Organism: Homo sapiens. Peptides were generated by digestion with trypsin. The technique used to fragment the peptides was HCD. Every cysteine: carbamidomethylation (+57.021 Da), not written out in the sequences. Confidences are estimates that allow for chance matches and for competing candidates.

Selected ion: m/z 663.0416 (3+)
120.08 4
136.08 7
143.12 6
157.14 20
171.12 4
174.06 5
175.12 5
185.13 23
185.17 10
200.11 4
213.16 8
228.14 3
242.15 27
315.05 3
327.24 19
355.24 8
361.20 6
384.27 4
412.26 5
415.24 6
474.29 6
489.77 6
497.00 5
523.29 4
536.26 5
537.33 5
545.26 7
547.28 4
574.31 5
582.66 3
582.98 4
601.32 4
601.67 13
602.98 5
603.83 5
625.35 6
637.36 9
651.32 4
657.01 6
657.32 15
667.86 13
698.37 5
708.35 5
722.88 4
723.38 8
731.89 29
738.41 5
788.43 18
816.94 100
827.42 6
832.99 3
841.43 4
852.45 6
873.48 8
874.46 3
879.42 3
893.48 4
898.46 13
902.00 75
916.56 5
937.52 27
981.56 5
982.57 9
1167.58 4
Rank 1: LAGLGLQQ[Deamidated]LDEGLFSRLR
Reliability: 0.75
Other contenders: LAGLGLQ[Deamidated]QLDEGLFSRLR [0.15]
The peaks do not settle the modification site.
Protein's organism: Homo sapiens
Precursor neutral mass: 1986.103 Da
Annotation under the best match: [(175.12, "y1+"), (667.86, "y11++"), (731.89, "y12++"), (788.43, "y13++"), (816.94, "y14++"), (873.48, "y15++"), (582.66, "y15+++"), (902.00, "y16++"), (601.67, "y16+++"), (937.52, "y17++"), (625.35, "y17+++"), (185.13, "b2+"), (242.15, "b3+"), (355.24, "b4+"), (412.26, "b5+"), (722.88, "y12-H2O++"), (723.38, "y12-NH3++"), (893.48, "y16-NH3++"), (157.14, "a2+"), (228.14, "int GLG"), (120.08, "immonium F")]